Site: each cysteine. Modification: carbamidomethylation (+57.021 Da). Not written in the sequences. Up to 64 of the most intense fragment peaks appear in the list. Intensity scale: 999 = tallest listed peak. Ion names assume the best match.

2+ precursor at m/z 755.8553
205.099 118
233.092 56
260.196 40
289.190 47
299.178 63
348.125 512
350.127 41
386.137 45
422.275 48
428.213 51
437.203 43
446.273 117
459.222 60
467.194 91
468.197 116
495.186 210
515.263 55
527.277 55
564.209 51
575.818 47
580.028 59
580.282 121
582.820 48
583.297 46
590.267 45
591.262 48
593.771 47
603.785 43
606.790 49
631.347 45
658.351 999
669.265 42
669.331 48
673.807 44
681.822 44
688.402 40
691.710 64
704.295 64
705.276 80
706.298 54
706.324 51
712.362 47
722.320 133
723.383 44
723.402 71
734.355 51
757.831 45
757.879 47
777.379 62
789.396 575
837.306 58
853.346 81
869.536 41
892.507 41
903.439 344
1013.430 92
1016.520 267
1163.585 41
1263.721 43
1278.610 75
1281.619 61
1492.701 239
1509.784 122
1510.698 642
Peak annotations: y2 +LK = 260.20, y3 +W = 446.27, y5 +PD = 658.35, y6 +M = 789.40, y7 +N = 903.44, y8 +L = 1016.52, y9 +F = 1163.59, y10 +D = 1278.61, b2 +TM = 233.09, b3 +D = 348.13, b4 +F = 495.19, b6 +LN = 722.32, b7 +M = 853.35, b5-H2O = 590.27, b6-H2O = 704.30, b6-NH3 = 705.28, a2 = 205.10, a4 = 467.19, precursor = 1510.70
Assignment: TMDFLNMPDWLK
P(correct): 99%
Mods: none
Monoisotopic mass: 1509.6996 Da
Mass error: -2.4 ppm
Matched intensity: 63%
Source protein: MscS Mechanosensitive ion channel (Amuc_1320, B2UKM1)
Protein's organism: Akkermansia muciniphila

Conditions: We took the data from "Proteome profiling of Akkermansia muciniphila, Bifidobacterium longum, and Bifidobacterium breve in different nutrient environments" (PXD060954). The material is from Akkermansia muciniphila ATCC BAA-835. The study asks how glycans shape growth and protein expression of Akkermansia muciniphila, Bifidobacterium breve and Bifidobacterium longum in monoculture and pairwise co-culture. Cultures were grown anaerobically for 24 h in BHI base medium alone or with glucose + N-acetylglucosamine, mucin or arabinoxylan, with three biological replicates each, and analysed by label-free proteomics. Proteolysis: trypsin. MS instrument: timsTOF Pro.